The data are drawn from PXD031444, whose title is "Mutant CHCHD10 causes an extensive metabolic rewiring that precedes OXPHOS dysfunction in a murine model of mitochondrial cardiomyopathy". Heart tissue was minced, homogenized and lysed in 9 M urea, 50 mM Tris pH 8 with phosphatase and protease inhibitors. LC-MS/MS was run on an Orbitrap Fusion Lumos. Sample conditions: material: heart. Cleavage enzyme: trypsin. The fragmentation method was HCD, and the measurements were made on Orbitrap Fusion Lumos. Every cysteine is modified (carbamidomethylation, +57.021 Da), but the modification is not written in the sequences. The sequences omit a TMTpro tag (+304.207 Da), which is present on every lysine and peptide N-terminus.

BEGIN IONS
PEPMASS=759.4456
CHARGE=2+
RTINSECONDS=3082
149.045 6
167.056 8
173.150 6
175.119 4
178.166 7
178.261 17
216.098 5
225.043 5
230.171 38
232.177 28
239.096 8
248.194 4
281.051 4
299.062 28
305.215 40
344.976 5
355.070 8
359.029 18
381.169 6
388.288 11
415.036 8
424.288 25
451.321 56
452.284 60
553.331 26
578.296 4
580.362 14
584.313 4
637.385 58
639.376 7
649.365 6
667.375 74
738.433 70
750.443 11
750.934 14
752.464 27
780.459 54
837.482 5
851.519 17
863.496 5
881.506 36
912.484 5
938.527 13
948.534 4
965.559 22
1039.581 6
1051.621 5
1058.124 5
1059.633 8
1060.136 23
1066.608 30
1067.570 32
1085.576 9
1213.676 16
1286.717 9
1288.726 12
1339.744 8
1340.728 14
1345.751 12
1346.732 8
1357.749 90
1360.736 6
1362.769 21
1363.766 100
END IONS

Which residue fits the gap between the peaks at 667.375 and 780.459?
It works out to 113.084, which fits leucine or isoleucine (L/I) (residue mass 113.084).

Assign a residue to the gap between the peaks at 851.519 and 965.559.
With a residue mass of 114.043, asparagine (N) matches the gap of 114.040.

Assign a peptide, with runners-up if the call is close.
1. FTNITGEK	99%

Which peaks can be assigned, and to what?
216.098  int. TN
305.215  tag ion
424.288  a1+
451.321  y1+
452.284  b1+
553.331  b2+
580.362  y2+
637.385  y3+
639.376  a3+
649.365  b3-H2O+
667.375  b3+
738.433  y4+
750.443  p-H2O++
750.934  p-NH3++
752.464  a4+
780.459  b4+
851.519  y5+
863.496  b5-H2O+
881.506  b5+
938.527  b6+
948.534  y6-NH3+
965.559  y6+
1039.581  a7+
1066.608  y7+
1067.570  b7+